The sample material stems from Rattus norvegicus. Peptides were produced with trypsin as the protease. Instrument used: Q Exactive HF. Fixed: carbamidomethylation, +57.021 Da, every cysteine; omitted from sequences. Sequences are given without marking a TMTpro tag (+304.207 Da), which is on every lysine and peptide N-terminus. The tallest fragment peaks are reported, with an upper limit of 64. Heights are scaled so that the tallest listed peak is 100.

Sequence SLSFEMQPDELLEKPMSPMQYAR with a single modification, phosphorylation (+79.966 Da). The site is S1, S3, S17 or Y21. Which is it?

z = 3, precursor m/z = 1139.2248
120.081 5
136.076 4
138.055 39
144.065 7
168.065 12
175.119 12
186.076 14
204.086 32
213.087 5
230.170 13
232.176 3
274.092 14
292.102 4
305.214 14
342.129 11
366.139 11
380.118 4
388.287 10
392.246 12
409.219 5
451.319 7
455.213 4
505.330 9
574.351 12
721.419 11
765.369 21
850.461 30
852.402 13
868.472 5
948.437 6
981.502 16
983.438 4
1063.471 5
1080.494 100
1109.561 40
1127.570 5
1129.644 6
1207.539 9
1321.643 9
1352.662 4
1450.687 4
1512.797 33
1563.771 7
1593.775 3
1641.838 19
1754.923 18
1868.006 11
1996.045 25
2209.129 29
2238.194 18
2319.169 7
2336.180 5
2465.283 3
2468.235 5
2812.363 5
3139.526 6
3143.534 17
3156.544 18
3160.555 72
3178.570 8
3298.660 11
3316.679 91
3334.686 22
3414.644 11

Modified at S3: SLS(ph)FEMQPDELLEKPMSPMQYAR. Putting the modification on S3 matches b1 at 392.246 and b2 at 505.330; putting it on S1 does not. ion(s): y9 at 1080.494, y10 at 1512.797 and y16 at 2209.129 | fits: S3 | does not fit: S17. Agreement with y9 at 1080.494, y10 at 1512.797 and y16 at 2209.129 is found for S3 but not for Y21.

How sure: confident
Fragment matches:
120.081	immonium F
136.076	immonium Y
175.119	y1
213.087	PD internal
305.214	whole tag
342.129	PDE internal
392.246	b1
409.219	y3
455.213	PDEL internal
505.330	b2
574.351	b3-H3PO4
721.419	b4-H3PO4
765.369	y6
850.461	b5-H3PO4
852.402	y7
948.437	b5
981.502	b6-H3PO4
983.438	y8
1063.471	y9-NH3
1080.494	y9
1109.561	b7-H3PO4
1207.539	b7
1321.643	b9-H3PO4
1450.687	b10-H3PO4
1512.797	y10
1563.771	b11-H3PO4
1641.838	y11
1754.923	y12
1868.006	y13
2209.129	y16
2238.194	b14-H3PO4
2336.180	b14
2468.235	y18